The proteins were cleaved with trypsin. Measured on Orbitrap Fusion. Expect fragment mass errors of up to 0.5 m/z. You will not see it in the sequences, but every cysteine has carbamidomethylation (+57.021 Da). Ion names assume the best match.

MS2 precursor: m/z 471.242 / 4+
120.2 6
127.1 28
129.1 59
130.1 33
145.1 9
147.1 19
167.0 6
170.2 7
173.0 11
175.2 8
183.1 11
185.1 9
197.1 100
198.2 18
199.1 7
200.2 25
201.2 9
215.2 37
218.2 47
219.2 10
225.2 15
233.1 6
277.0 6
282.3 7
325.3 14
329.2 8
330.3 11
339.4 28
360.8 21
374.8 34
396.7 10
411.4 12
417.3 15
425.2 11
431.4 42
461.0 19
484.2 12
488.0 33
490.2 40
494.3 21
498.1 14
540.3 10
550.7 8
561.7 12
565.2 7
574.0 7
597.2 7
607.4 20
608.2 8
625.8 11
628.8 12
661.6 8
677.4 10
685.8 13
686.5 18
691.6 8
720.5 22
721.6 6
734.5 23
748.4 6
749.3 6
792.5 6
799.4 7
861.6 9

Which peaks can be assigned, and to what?
147.1 y1 +K, 218.2 y2 +A, 494.3 y4 +FE, 607.4 y5 +I, 720.5 y6 +L, 360.8 y6++, 734.5 y13++, 490.2 y13+++, 129.1 y1-H2O, 200.2 y2-H2O, 329.2 y3-H2O, 225.2 b2-H2O, 282.3 b3-H2O, 411.4 b8-H2O++, 215.2 a2, 685.8 y12++ or b13-H2O++, 120.2 imm. F, 608.2 y5 iso1, 721.6 y6 iso1

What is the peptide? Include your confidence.
EIGDPNGRDHALIFEAK, probability 0.99